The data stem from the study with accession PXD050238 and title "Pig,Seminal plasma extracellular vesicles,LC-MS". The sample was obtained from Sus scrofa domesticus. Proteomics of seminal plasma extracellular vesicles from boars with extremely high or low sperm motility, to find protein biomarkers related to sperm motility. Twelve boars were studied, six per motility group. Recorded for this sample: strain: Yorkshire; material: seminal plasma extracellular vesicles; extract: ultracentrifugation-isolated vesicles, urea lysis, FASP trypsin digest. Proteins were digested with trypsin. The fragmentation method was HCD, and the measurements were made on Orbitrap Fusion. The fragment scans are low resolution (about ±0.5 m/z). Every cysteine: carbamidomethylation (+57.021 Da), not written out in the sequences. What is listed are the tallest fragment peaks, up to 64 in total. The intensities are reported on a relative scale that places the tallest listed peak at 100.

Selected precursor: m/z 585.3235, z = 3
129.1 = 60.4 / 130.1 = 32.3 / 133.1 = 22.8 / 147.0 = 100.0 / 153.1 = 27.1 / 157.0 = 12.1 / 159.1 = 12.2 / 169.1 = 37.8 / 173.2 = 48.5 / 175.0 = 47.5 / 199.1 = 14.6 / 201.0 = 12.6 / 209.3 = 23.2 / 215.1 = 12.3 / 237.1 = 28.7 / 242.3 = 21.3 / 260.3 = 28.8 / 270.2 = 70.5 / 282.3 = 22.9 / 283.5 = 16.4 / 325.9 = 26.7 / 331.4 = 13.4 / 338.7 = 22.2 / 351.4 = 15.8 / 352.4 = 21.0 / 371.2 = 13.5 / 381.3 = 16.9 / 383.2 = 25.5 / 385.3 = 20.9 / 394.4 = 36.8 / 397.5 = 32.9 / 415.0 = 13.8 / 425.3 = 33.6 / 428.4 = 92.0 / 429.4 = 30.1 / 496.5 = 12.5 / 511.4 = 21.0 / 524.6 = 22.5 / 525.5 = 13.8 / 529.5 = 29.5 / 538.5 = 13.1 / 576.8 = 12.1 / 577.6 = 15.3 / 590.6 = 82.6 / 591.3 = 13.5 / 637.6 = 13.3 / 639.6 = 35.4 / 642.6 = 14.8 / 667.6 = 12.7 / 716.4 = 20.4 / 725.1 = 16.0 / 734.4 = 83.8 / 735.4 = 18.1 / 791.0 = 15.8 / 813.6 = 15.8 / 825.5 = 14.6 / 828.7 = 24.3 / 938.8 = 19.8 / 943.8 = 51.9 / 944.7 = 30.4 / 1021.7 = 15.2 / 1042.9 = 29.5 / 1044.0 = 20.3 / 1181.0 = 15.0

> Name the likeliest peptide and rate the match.
SSISTVHVDWLTPAIK
Estimated confidence: 99%
Next best: none

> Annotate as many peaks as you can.
260.3: y2 +IK, 331.4: y3 +A, 428.4: y4 +P, 215.1: y4(2+), 529.5: y5 +T, 642.6: y6 +L, 828.7: y7 +W, 415.0: y7(2+), 943.8: y8 +D, 1042.9: y9 +V, 590.6: y10(2+) +H, 394.4: y10(3+), 734.4: y13(2+) +STV, 175.0: b2 +SS, 129.1: y1-H2O, 242.3: y2-H2O, 511.4: y5-H2O, 270.2: b3-H2O, 397.5: b8-H2O(2+), 147.0: y1 or a2, 159.1: immonium W, 429.4: y4 isotope, 944.7: y8 isotope, 1044.0: y9 isotope

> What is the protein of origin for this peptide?
Claudin 23 (CLDN23, A0A4X1TR86), residues 203 to 218.

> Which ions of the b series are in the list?
b2.